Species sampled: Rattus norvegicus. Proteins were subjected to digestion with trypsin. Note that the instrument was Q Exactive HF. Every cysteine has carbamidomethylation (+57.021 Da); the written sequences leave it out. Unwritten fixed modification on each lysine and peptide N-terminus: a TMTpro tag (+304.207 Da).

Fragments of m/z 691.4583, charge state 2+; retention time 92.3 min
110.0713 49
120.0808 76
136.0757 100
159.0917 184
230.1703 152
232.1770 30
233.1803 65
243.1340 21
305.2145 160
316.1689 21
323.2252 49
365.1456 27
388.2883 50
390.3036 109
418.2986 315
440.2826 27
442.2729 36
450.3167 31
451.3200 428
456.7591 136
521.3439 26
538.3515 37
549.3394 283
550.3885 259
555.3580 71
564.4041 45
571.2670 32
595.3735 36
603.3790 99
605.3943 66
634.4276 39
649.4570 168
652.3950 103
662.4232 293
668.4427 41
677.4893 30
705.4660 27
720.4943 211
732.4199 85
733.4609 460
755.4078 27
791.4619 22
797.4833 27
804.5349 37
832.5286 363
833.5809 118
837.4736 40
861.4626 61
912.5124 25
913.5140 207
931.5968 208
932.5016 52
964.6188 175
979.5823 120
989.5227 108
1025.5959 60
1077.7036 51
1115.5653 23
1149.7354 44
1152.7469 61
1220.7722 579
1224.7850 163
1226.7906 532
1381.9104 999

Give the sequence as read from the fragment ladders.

At charge 2+, a precursor m/z of 691.4583 gives a neutral mass of 1380.902 Da.

In the y series, reading runs from the C-terminus and begins at water plus a proton (19.018):
y1 451.3200: +432.3022 = K(+304.21)
y2 550.3885: +99.0685 = V
y3 649.4570: +99.0685 = V
y4 720.4943: +71.0373 = A
y5 833.5809: +113.0866 = L/I
y6 964.6188: +131.0379 = M
Last y ion to whole peptide (MH+): 417.29 = L/I with the terminal +304.21

b series from the N-terminal end, starting value H+ (1.007):
b1 418.2986: +417.2913 = L/I with the terminal +304.21
b2 549.3394: +131.0408 = M
b3 662.4232: +113.0838 = L/I
b4 733.4609: +71.0377 = A
b5 832.5286: +99.0677 = V
b6 931.5968: +99.0682 = V
Remainder from the last b ion to MH+ minus water: 432.30 = K(+304.21)

The peptide assignment is LMLAVVK, for which the calculated mass is 1380.902 Da. Note that the steps do not separate L from I.

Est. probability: 99%
Ion assignments: 1381.9104 is parent | 733.4609 is b4 | 451.3200 is y1 | 832.5286 is b5 | 418.2986 is b1 | 662.4232 is b3 | 549.3394 is b2 | 550.3885 is y2 | 720.4943 is y4 | 931.5968 is b6 | 964.6188 is y6 | 649.4570 is y3 | 305.2145 is whole tag | 833.5809 is y5 | 390.3036 is a1 | 634.4276 is a3 | 804.5349 is a5 | 705.4660 is a4 | 521.3439 is a2 | 316.1689 is int. MLA